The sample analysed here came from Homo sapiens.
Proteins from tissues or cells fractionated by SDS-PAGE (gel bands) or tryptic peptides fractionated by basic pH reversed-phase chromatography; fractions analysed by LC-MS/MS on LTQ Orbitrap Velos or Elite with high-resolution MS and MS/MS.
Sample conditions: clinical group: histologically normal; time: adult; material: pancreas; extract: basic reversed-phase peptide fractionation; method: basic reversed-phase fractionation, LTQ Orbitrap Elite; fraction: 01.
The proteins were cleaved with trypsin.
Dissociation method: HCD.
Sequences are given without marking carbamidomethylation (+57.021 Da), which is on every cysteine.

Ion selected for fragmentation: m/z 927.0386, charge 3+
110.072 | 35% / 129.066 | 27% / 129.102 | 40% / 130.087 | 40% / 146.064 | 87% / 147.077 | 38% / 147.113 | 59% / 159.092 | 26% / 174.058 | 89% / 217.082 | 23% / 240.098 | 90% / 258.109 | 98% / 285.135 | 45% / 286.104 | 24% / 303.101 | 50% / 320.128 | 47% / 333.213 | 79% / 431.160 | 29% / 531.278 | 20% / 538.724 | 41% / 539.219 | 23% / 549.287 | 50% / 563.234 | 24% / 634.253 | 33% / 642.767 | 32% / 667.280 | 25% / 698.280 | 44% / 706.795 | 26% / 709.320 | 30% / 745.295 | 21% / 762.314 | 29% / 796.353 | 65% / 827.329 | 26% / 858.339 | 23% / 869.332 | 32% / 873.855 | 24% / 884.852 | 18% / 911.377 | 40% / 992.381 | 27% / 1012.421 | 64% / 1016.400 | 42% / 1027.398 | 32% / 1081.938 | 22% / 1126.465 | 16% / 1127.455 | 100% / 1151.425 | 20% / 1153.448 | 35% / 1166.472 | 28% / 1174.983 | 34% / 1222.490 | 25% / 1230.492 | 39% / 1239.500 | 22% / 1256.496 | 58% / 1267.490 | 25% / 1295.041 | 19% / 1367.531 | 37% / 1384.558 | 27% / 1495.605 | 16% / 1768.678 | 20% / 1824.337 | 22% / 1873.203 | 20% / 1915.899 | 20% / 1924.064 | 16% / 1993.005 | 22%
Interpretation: [+42.0106]-MEQWDHFHNQQEDTDSCSESVK
ID confidence: 0.99
Modified residues: acetylation on the N-terminus
Calculated monoisotopic mass: 2778.0922 Da
Source protein: Macrophage scavenger receptor types I and II (MSR1, P21757)
Protein positions: 1-22
Species: Homo sapiens
Neutral mass: 2778.094 Da
Residues whose order the peaks leave open: D5-H6, S18-E19, S20-V21
Fragment ions: imm(H) at 110.07; y1-18 at 129.10; y1-17 at 130.09; a1 at 146.06; y1 at 147.11; imm(W) at 159.09; b1 at 174.06; int(DT) at 217.08; int(EQ-18) at 240.10; int(EQ) at 258.11; int(HF) at 285.14; b2 at 303.10; y3 at 333.21; b3 at 431.16; y5-18 at 531.28; y5 at 549.29; b9^2+ at 634.25; b10^2+ at 698.28; y6 at 709.32; b11^2+ at 762.31; y7 at 796.35; b6 at 869.33; y15-17^2+ at 873.86; y8 at 911.38; b15^2+ at 992.38; y9 at 1012.42; b7 at 1016.40; y18^2+ at 1081.94; y10 at 1127.46; b8 at 1153.45; y19-17^2+ at 1166.47; y19^2+ at 1174.98; y20-17^2+ at 1230.49; a9 at 1239.50; y11 at 1256.50; b9 at 1267.49; y12-17 at 1367.53; y12 at 1384.56